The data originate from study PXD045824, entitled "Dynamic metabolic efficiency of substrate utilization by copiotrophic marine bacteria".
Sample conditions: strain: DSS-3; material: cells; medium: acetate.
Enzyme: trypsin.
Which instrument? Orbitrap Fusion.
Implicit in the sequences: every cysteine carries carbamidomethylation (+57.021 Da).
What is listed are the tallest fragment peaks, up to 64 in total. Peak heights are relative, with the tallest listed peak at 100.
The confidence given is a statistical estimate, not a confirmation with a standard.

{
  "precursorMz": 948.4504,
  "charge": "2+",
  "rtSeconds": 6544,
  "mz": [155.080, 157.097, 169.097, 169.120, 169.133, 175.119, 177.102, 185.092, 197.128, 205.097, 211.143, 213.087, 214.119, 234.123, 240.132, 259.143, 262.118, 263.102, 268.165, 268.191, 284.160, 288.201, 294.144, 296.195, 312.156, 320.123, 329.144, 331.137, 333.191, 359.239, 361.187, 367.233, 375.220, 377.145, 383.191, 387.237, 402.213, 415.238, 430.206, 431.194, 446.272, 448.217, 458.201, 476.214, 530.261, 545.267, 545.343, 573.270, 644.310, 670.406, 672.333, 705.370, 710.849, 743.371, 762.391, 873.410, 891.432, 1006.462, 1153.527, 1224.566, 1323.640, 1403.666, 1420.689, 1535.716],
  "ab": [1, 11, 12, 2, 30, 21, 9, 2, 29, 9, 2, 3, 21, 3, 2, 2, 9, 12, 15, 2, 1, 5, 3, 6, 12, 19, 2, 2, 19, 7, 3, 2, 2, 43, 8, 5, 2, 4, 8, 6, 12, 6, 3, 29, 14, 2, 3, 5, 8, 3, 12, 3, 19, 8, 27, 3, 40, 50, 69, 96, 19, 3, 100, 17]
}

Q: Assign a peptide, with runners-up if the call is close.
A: VGGFDPVAFDEGCVSAIR (99%)

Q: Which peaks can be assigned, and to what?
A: 157.097 = b2; 169.133 = internal PV-CO; 175.119 = y1; 177.102 = internal GF-CO; 185.092 = internal DP-CO; 197.128 = internal PV; 205.097 = internal GF; 213.087 = internal DP; 214.119 = b3; 262.118 = internal GGF; 263.102 = internal FD; 268.165 = internal PVA; 288.201 = y2; 312.156 = internal DPV; 320.123 = internal GFD; 333.191 = a4; 359.239 = y3; 361.187 = b4; 377.145 = internal GGFD; 383.191 = internal DPVA; 446.272 = y4; 448.217 = a5; 458.201 = b5-H2O; 476.214 = b5; 530.261 = internal PVAFD; 545.267 = a6; 545.343 = y5; 573.270 = b6; 672.333 = b7; 705.370 = y6; 710.849 = y13++; 743.371 = b8; 762.391 = y7; 891.432 = y8; 1006.462 = y9; 1153.527 = y10; 1224.566 = y11; 1323.640 = y12; 1403.666 = y13-NH3; 1420.689 = y13; 1535.716 = y14

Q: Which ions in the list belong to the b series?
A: b2, b3, b4, b5, b6, b7 and b8.

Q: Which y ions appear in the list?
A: y1, y2, y3, y4, y5, y6, y7, y8, y9, y10, y11, y12, y13 and y14.

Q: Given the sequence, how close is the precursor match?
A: By calculation the m/z is 948.4515, which means an error of -1.1 ppm.